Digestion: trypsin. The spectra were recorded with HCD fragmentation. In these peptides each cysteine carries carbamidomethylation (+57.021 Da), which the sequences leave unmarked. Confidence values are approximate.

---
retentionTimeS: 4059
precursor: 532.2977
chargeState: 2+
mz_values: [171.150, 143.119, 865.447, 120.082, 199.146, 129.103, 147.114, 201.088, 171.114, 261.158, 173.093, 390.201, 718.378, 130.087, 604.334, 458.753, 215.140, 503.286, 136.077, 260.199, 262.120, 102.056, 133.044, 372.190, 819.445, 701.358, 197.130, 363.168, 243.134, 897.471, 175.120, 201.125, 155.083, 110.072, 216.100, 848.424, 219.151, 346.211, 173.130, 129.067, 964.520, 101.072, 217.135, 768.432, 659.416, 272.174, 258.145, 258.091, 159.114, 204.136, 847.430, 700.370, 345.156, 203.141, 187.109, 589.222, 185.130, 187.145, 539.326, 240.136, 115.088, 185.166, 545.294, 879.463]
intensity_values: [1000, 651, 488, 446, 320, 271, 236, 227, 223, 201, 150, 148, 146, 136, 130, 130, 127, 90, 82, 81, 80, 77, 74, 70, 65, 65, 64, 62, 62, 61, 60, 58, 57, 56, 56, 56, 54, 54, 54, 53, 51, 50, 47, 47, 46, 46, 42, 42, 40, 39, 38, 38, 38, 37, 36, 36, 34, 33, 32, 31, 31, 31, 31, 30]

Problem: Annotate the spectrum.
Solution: 147.114 [y1 +K], 204.136 [y2 +G], 261.158 [y3 +G], 390.201 [y4 +Q[Deamidated]], 503.286 [y5 +L], 604.334 [y6 +T], 718.378 [y7 +N], 865.447 [y8 +F], 964.520 [y9 +V], 199.146 [b2 +VV], 346.211 [b3 +F], 129.103 [y1-18], 130.087 [y1-17], 187.109 [y2-17], 372.190 [y4-18], 700.370 [y7-18], 701.358 [y7-17], 847.430 [y8-18], 848.424 [y8-17], 171.150 [a2], 187.145 [int TL-28], 197.130 [int TL-18], 215.140 [int TL], 216.100 [int NT], 243.134 [int LQ[Deamidated]], 262.120 [int FN], 345.156 [int FNT-18], 363.168 [int FNT], 120.082 [Imm-F]

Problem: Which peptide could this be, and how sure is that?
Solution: VVFNTLQ[Deamidated]GGK - confident, 99%

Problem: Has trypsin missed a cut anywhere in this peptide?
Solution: No site was missed.

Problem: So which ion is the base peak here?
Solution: The peak at m/z 171.150 is the ion a2, which here means the first 2 residues (VV), charge 1+, minus CO.